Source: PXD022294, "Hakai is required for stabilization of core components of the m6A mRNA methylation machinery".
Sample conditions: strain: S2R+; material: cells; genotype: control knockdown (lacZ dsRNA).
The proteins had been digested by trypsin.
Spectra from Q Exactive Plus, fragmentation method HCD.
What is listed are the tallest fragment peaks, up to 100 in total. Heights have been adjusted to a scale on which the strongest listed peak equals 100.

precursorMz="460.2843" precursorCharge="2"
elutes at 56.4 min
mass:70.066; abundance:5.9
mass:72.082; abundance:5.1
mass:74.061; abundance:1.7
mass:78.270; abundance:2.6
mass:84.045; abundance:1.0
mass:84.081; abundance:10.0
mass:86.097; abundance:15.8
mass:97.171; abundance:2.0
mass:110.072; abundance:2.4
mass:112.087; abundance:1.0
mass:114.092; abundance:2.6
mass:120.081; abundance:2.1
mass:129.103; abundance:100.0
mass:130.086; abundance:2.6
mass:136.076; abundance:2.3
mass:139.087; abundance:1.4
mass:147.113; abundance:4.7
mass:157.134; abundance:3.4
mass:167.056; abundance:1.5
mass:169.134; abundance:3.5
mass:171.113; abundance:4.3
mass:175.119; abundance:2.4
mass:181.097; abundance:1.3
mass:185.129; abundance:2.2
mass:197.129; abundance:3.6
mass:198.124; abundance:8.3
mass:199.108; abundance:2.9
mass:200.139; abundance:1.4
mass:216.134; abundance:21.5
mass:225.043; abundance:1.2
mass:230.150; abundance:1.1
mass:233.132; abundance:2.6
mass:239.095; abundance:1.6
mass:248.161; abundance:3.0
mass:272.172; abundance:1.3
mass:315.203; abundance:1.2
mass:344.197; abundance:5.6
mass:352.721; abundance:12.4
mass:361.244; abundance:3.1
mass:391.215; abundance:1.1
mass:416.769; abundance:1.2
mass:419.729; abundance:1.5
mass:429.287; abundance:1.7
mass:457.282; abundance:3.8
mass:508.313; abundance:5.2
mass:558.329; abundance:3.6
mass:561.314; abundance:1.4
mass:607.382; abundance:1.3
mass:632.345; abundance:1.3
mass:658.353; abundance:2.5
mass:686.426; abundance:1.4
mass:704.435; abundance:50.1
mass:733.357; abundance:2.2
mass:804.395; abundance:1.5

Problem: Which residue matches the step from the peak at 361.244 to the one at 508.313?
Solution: The two peaks differ by 147.069; this matches phenylalanine (F), residue mass 147.068.

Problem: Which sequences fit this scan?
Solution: SKPVFLTK [99%]

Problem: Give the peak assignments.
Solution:
147.113,y1
248.161,y2
361.244,y3
508.313,y4
607.382,y5
704.435,y6
352.721,y6++
416.769,y7++
216.134,b2
129.103,y1-H2O
130.086,y1-NH3
230.150,y2-H2O
686.426,y6-H2O
198.124,b2-H2O
199.108,b2-NH3
169.134,int PV-CO
197.129,int PV
344.197,int PVF
457.282,int PVFL
558.329,int PVFLT
70.066,imm(P)
72.082,imm(V)
74.061,imm(T)
84.081,imm(K-NH3)
86.097,imm(L/I)
120.081,imm(F)

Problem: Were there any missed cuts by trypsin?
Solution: Zero.

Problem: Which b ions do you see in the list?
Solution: b2.